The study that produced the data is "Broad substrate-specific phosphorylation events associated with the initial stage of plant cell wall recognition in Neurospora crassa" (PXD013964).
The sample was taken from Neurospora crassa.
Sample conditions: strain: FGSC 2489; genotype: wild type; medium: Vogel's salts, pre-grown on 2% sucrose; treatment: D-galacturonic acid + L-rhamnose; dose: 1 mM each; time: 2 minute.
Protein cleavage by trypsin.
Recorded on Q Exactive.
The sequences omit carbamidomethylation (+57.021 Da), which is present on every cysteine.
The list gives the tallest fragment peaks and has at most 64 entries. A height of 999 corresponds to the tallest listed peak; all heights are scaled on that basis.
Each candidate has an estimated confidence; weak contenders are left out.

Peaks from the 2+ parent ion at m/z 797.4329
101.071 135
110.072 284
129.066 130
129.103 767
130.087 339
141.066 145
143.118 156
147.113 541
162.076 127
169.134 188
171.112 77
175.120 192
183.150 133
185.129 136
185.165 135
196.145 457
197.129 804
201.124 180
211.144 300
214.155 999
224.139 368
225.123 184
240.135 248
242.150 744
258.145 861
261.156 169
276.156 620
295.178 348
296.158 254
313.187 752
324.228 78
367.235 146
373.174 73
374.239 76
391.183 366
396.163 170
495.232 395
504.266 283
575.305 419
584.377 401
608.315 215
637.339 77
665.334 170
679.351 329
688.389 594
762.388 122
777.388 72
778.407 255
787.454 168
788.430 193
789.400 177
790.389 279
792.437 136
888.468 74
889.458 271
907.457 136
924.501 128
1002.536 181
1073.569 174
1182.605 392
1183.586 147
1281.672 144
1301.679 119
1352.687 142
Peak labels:
mz,ion
147.113,y1 +K
276.156,y2 +E
391.183,y3 +D
504.266,y4 +L
575.305,y5 +A
688.389,y6 +L
787.454,y7 +V
1182.605,y11
1281.672,y12 +V
242.150,b2 +QL
313.187,b3 +A
129.103,y1-H2O
130.087,y1-NH3
258.145,y2-H2O
373.174,y3-H2O
224.139,b2-H2O
225.123,b2-NH3
295.178,b3-H2O
296.158,b3-NH3
789.400,b8-H2O
790.389,b8-NH3
888.468,b9-H2O
889.458,b9-NH3
1002.536,b10-NH3
1073.569,b11-NH3
1301.679,b13-NH3
101.071,a1
214.155,a2
788.430,prec-H2O(2+)
143.118,int AV-CO
171.112,int AV
185.129,int LA
396.163,int GSNH
110.072,immonium H
Likeliest peptide: QLAVGSNHVLALDEK (0.99)
Formula: C69H116N20O23
Calculated monoisotopic mass: 1592.8522 Da
Mass error: -0.6 ppm
Backbone bonds with an ion: 10 of 14
Source protein: RCC1-like domain-containing protein (NCU05513, Q7S6S6)
Measured neutral mass: 1592.851 Da
Residues the ladder does not order: Q1-L2, G5-H8